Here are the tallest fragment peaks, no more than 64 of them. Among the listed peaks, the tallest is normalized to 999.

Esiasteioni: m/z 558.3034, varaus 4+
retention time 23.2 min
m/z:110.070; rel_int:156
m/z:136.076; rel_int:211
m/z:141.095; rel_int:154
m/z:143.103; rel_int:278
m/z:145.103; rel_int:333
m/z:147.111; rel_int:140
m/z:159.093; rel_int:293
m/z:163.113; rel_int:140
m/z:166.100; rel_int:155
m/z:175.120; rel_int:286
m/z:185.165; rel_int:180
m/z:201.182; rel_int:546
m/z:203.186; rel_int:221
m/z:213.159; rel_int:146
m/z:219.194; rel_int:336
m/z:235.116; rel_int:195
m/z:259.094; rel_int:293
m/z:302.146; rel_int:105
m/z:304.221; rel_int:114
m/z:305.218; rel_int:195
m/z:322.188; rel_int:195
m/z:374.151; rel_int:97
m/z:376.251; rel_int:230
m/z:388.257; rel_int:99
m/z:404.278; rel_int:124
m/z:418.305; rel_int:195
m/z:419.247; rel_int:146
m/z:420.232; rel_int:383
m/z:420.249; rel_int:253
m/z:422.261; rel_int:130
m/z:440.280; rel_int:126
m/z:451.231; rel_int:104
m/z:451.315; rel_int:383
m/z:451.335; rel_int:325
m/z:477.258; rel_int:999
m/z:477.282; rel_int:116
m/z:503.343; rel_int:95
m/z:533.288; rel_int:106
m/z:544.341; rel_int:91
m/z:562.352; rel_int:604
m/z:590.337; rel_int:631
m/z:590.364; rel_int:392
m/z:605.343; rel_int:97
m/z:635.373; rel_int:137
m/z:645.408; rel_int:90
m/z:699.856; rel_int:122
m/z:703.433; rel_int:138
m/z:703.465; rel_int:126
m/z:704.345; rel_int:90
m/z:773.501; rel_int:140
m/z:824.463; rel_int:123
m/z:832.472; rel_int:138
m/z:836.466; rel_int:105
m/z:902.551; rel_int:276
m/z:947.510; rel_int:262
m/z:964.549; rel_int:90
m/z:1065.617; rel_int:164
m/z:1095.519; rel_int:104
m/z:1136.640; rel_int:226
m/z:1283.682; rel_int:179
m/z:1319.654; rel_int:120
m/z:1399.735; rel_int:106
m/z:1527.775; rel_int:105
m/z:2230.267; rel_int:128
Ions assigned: 451.315: y1 +K[+304.2054] | 964.549: y6 | 322.188: y6 3+ | 1136.640: y8 +AT | 1283.682: y9 +F | 699.856: y10 2+ +D | 1527.775: y11 +E | 420.232: b1 +[+304.2054]-D | 477.258: b2 +G | 590.337: b3 +I | 703.433: b4 +L | 832.472: b5 +E | 947.510: b6 +D | 562.352: a3
Peptide call: [+304.2054]-DGILEDFATQGGDRK[+304.2054] [secure, 99%]
Monoisotopic mass: 2229.1851 Da; Error: -0.3 ppm; Explained intensity: 33%

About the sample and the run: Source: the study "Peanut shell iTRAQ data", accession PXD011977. Sample origin: Arachis hypogaea. Sample conditions: run type: fraction series; material: shell; extract: high-pH reversed-phase peptide fraction; itraq channels: mixed treatment conditions. Peptides were produced with trypsin as the protease. Instrument used: TripleTOF 5600.